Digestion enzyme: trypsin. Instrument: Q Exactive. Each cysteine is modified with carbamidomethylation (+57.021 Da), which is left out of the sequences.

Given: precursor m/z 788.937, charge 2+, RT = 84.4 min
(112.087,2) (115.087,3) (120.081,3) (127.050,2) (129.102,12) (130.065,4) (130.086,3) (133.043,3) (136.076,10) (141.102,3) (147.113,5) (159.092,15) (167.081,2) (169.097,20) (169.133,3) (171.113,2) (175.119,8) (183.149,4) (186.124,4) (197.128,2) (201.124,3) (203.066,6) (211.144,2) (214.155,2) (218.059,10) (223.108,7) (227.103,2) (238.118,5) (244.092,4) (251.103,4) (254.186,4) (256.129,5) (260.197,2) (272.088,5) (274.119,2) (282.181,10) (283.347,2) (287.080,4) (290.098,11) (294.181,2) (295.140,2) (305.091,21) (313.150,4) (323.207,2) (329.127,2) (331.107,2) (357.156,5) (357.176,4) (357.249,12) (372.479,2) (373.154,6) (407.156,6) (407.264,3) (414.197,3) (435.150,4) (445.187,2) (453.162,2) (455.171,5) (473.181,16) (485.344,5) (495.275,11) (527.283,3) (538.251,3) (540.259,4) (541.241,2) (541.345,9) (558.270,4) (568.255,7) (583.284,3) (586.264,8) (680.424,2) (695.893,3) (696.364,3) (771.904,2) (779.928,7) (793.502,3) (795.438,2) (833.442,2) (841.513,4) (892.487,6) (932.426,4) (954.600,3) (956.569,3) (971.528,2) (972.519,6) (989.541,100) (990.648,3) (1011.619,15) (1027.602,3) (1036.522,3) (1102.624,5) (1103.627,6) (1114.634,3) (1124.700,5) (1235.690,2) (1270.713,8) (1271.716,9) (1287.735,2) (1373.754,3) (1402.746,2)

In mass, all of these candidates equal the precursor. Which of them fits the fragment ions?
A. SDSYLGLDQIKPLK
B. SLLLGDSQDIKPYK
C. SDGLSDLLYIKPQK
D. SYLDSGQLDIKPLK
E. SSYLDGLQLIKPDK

Best fit: A

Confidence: very high
Fragment ions:
129.102	y1-H2O
130.086	y1-NH3
136.076	imm(Y)
147.113	y1
203.066	b2
260.197	y2
272.088	b3-H2O
290.098	b3
357.249	y3
435.150	b4-H2O
453.162	b4
485.344	y4
779.928	precursor-H2O 2+
841.513	y7
954.600	y8
1011.619	y9
1124.700	y10